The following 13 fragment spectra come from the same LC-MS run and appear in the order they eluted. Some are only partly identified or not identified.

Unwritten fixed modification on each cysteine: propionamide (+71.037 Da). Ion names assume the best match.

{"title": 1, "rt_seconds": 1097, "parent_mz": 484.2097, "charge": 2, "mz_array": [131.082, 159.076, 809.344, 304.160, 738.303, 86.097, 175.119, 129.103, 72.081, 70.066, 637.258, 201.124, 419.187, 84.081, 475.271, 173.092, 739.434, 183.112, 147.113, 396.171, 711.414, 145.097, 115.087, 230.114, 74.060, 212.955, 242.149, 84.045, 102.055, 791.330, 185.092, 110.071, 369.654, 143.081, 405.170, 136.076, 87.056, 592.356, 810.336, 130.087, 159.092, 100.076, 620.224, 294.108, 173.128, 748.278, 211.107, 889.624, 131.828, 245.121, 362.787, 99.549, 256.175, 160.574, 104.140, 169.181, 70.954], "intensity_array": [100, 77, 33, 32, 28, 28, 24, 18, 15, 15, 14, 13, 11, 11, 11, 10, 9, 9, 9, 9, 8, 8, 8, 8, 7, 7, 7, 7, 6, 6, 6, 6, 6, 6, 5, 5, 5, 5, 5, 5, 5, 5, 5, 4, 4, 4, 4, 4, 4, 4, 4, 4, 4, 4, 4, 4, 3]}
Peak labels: y(1) (175.12); y(2) (304.16); y(3) (419.19); y(4) (637.26); y(5) (738.30); y(5)^2 (369.65); y(6) (809.34); y(6)^2 (405.17); b(2) (159.08); b(3) (230.11); y(4)-17 (620.22); y(6)-18 (791.33); y(6)-18^2 (396.17); a(2) (131.08); int. AA-28 (115.09); int. AA (143.08); int. AT-28 (145.10); int. AT (173.09); imm(T) (74.06); imm(E-18) (84.05); imm(E) (102.06); imm(W) (159.09)
Plausible peptides:
#1 SAATW[+31.9898]DER (0.90)
Share of listed intensity explained: 62%; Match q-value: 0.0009; Residues whose order the peaks leave open: S1-A2

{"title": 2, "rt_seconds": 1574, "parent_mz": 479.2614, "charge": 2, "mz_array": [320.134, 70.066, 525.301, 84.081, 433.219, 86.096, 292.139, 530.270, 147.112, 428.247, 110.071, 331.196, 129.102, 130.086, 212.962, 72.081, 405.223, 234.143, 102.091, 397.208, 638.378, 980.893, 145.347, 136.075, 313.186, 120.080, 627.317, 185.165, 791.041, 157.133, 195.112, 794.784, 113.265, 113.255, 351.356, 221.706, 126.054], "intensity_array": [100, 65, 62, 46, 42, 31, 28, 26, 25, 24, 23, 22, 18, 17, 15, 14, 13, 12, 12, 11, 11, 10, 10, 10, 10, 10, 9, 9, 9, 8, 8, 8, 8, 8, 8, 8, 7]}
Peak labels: y(1) (147.11); y(2) (234.14); y(3) (331.20); y(4) (428.25); y(5) (525.30); y(6) (638.38); b(3) (320.13); b(4) (433.22); b(5) (530.27); b(6) (627.32); y(1)-18 (129.10); y(1)-17 (130.09); y(3)-18 (313.19); a(3) (292.14); a(4) (405.22); int. PP (195.11); imm(P) (70.07); imm(K-17) (84.08); imm(L/I) (86.10); imm(H) (110.07)
Plausible peptides:
#1 [+27.9949]-GPHLPPPSK (0.90)
Share of listed intensity explained: 78%; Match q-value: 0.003; Residues whose order the peaks leave open: G1-H3

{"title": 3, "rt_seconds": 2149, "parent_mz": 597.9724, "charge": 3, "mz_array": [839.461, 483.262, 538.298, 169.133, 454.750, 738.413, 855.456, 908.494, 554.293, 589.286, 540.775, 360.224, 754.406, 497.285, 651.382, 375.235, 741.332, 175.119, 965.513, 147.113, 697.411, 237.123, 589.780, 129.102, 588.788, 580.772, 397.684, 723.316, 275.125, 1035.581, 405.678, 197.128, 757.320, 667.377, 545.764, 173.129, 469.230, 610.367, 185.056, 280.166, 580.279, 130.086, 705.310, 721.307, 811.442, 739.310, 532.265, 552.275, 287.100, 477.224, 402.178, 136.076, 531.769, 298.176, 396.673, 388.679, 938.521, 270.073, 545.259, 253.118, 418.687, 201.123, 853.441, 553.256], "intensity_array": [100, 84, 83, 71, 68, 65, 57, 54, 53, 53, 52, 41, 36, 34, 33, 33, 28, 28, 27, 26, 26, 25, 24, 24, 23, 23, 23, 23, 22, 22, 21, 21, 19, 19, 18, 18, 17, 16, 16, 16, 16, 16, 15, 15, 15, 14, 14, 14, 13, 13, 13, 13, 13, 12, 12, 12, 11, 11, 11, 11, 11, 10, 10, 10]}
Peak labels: y(1) (175.12); y(3) (375.24); y(4) (538.30); y(5) (651.38); y(6) (738.41); y(7) (839.46); y(8) (938.52); y(9) (1035.58); b(3) (402.18); b(6) (757.32); b(8)^2 (477.22); b(6)-18 (739.31); b(7)-18^2 (418.69); a(2) (237.12); int. TPV-18 (280.17); int. TPV (298.18); imm(Y) (136.08)
Plausible peptides:
#1 TYHH[+15.9949]TTPVTSLYSLR (0.55)
#2 TYHHTTP[+15.9949]VTSLYSLR (0.10)
#3 TYH[+15.9949]HTTPVTSLYSLR (0.05)
The site of the modification is ambiguous.

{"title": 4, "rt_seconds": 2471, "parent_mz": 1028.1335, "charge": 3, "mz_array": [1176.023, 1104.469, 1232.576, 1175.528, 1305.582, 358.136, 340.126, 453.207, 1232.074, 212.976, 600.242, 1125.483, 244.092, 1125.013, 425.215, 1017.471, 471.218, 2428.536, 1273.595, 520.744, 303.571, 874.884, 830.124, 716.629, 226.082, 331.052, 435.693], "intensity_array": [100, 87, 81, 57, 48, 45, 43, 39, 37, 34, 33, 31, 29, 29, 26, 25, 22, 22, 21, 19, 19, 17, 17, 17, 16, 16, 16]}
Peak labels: y(9) (1104.47); y(10) (1232.58); y(19)^2 (1125.01); y(20)^2 (1175.53); y(21)^2 (1232.07); y(22)^2 (1305.58); b(2) (244.09); b(3) (358.14); b(4) (471.22); y(22)-64^2 (1273.60); b(2)-18 (226.08); b(3)-18 (340.13); b(4)-18 (453.21); b(5)-18 (600.24); y(20)^2 M+1 (1176.02)
Plausible peptides:
#1 ENNIM[+15.9949]ITSETNTEQNLKPEEETDQEK via the M+2 peak (0.90)
Share of listed intensity explained: 73%; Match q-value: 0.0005; Residues whose order the peaks leave open: E1-N2, S8-L16, P18-K26

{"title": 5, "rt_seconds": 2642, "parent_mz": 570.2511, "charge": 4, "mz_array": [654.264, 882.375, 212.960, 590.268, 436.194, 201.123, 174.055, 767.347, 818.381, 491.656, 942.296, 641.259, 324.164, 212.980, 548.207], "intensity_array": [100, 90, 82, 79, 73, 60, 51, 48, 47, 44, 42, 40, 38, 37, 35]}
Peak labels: y(3) (436.19); y(4) (654.26); y(5) (767.35); y(6) (882.38); y(4)-64 (590.27); y(6)-64 (818.38)
Plausible peptides:
#1 NPDSHGYDKDPAVDIW[+31.9898]NM[+15.9949]R (0.40)

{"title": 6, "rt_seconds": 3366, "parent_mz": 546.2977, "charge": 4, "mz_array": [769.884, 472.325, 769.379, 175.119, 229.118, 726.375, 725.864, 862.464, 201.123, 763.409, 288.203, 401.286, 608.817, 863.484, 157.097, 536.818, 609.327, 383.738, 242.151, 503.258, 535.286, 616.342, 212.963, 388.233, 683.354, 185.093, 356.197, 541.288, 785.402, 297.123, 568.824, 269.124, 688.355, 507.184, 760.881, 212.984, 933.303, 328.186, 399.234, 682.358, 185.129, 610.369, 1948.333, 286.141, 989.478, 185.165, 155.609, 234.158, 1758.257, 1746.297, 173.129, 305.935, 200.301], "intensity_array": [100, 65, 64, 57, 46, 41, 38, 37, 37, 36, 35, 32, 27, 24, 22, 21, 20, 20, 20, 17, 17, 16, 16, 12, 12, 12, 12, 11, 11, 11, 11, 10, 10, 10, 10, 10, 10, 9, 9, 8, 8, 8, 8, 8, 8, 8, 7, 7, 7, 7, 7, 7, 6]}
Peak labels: nothing assigned
Plausible peptides: no confident match

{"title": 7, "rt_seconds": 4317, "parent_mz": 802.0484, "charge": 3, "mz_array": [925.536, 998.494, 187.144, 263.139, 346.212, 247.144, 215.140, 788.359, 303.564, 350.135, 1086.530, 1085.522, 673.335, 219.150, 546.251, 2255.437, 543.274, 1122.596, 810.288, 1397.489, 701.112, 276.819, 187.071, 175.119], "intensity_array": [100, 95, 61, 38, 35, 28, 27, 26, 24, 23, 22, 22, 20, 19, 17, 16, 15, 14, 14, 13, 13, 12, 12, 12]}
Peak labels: y(1) (175.12); y(5) (673.34); y(6) (788.36); y(8) (998.49); y(9) (1085.52); b(2) (247.14); b(3) (346.21); a(2) (219.15); y(9) M+1 (1086.53)
Plausible peptides:
#1 FVVIQNEDM[+15.9949]GPASPLDSTFYR via the M+2 peak (0.70)
#2 FVVIQN[+0.9840]EDM[+15.9949]GPASPLDSTFYR via the M+1 peak (0.15)
Either deamidation, or the instrument picked a heavier isotope.

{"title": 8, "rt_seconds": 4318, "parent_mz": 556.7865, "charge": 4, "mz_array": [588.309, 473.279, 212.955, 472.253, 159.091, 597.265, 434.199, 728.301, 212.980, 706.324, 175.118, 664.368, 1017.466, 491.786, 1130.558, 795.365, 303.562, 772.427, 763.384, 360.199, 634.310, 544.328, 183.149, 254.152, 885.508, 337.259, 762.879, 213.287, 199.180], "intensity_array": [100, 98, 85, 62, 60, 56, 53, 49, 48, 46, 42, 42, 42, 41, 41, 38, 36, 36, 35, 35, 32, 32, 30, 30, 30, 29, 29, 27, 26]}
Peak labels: y(1) (175.12); y(3) (360.20); y(4) (473.28); y(5) (588.31); y(8) (1017.47); y(9) (1130.56); y(10)^2 (634.31); y(13)^2 (762.88); b(5) (472.25); imm(W) (159.09); y(13)^2 M+1 (763.38)
Plausible peptides:
#1 LGFPGVQIGSHINEWDLNAR via the M+1 peak (0.85)
Share of listed intensity explained: 44%; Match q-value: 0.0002; Residues whose order the peaks leave open: L1-G5, V6-Q7, I8-S10, N13-W15, N18-A19

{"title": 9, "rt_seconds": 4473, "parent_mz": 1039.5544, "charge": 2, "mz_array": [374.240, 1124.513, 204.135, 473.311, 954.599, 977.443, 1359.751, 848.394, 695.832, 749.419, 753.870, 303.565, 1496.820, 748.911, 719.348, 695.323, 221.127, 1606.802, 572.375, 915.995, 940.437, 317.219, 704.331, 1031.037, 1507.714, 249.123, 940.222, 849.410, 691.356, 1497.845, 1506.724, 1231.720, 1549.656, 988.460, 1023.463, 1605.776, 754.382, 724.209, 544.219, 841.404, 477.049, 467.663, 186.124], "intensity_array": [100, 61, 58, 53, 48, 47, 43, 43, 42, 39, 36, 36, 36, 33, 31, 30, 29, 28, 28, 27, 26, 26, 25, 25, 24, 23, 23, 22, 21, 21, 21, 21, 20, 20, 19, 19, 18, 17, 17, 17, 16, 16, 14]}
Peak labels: nothing assigned
Plausible peptides: no peptide assigned

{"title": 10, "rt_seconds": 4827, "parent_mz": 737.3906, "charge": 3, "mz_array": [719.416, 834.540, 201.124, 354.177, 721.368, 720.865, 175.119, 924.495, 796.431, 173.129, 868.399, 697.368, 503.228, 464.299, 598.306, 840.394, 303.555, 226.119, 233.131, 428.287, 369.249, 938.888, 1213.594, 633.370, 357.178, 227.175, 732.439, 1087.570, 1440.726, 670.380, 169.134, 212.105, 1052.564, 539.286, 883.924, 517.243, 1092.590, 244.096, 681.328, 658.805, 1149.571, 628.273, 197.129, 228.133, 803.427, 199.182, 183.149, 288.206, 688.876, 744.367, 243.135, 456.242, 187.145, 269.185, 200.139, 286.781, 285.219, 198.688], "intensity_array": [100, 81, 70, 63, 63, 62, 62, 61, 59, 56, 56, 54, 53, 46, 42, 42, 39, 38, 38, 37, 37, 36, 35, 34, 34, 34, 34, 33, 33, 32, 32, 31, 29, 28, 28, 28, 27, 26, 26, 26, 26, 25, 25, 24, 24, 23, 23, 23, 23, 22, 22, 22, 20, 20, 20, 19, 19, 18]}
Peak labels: y(1) (175.12); y(2) (288.21); y(4) (598.31); y(5) (697.37); y(6) (796.43); y(7) (924.50); y(8) (1087.57); y(12) (1440.73); y(12)^2 (720.87); b(2) (201.12); b(6) (670.38); y(5)-64 (633.37); y(6)-64 (732.44); y(18)-18^2 (1052.56); b(5)-18 (539.29); a(2) (173.13); int. PGA (226.12); int. PGAQ (354.18); int. IEN (357.18); int. ENLV (456.24); int. PGAQY (517.24); y(12)^2 M+1 (721.37)
Plausible peptides:
#1 SIIENLVPGAQYQVVM[+15.9949]YLR via the M+1 peak (0.90)
#2 SIIEN[+0.9840]LVPGAQYQVVM[+15.9949]YLR (0.05)
Either deamidation, or the instrument picked a heavier isotope.
Share of listed intensity explained: 45%; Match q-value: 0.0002; Residues whose order the peaks leave open: S1-I2, I3-L6, P8-Q11, M16-Y17

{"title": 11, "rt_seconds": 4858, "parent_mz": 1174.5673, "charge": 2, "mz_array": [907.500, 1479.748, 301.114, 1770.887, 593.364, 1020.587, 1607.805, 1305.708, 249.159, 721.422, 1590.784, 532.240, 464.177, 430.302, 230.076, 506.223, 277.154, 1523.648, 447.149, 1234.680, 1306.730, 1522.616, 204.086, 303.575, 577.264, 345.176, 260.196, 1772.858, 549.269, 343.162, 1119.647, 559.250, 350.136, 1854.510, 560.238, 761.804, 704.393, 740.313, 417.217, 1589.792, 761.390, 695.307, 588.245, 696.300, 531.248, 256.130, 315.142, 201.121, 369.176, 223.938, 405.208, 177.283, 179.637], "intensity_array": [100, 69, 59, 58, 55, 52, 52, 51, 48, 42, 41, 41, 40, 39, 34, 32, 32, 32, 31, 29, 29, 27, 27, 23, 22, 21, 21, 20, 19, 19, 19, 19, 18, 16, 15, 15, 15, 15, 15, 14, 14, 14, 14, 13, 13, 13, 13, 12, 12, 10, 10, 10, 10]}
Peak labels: y(2) (260.20); y(4) (430.30); y(5) (593.36); y(6) (721.42); y(7) (907.50); y(8) (1020.59); y(9) (1119.65); y(10) (1234.68); y(11) (1305.71); y(12) (1479.75); y(13) (1607.81); y(14) (1770.89); b(2) (277.15); b(4) (506.22); b(5) (577.26); b(6) (740.31); y(6)-17 (704.39); y(13)-18 (1589.79); y(13)-17 (1590.78); b(5)-18 (559.25); b(5)-17 (560.24); a(2) (249.16); a(5) (549.27); int. ND (230.08); int. NDA (301.11); int. WQ (315.14); int. LND (343.16); int. DAY (350.14); int. NDAY (464.18)
Plausible peptides:
#1 YLNDAYQCADVIWQYGLLK via the M+1 peak (0.90)
Share of listed intensity explained: 70%; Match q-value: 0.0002; Residues whose order the peaks leave open: Y1-L2, N3-D4, G16-L17, L18-K19

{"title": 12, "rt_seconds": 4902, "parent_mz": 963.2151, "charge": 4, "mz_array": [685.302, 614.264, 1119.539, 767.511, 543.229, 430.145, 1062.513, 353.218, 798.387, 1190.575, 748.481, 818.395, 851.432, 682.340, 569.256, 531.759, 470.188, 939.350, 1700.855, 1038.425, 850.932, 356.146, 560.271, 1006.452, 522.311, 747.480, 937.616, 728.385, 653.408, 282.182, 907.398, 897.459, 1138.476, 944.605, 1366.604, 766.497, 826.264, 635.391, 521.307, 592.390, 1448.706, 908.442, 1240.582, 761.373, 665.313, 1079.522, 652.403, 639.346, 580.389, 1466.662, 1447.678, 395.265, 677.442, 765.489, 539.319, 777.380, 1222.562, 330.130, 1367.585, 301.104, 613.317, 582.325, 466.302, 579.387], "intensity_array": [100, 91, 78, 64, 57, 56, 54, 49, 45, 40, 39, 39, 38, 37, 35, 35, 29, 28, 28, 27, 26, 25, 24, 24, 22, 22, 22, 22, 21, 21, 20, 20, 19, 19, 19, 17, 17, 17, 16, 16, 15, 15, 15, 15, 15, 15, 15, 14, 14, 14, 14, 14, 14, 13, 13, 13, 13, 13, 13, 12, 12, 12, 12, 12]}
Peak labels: y(6) (761.37); y(7) (818.40); y(9) (1062.51); y(9)^2 (531.76); y(10) (1119.54); y(10)^2 (560.27); y(11) (1190.58); y(17) (1700.86); y(17)^2 (850.93); b(8) (777.38); b(11) (1138.48); int. DDV (330.13); int. PEE (356.15); int. PEEN (470.19); int. PEENV (569.26); int. PEENVL (682.34); y(17)^2 M+1 (851.43)
Plausible peptides:
#1 ASSTGM[+15.9949]IIMDDVEVPEENVLPGVSGLAGPFGCLNNAR via the M+3 peak (0.75)
#2 ASSTGM[+15.9949]IIMDDVEVPEEN[+0.9840]VLPGVSGLAGPFGCLNNAR via the M+2 peak (0.10)
#3 ASSTGMIIM[+15.9949]DDVEVPEENVLPGVSGLAGPFGCLNNAR via the M+3 peak (0.05)

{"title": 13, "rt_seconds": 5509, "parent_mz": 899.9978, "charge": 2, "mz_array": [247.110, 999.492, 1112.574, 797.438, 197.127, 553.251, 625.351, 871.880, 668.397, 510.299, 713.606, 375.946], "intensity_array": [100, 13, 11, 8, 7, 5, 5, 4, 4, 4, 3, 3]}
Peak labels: y(2) (247.11); b(7) (797.44); b(9) (999.49); b(10) (1112.57); b(5)-18 (553.25)
Plausible peptides:
#1 EALQELLSDIIITLPM (0.90)
Share of listed intensity explained: 82%; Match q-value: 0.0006; Residues whose order the peaks leave open: E1-L7, S8-D9, I11-L14, P15-M16

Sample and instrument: Taxonomy: Bos taurus. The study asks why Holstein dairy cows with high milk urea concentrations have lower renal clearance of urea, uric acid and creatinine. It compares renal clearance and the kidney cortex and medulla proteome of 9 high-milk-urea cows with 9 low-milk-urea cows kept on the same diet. Sample conditions: strain: German Holstein; material: kidney cortex and medulla; medium: total mixed ration, 15% crude protein. Digestion was done with trypsin. The instrument in this experiment was Q Exactive HF.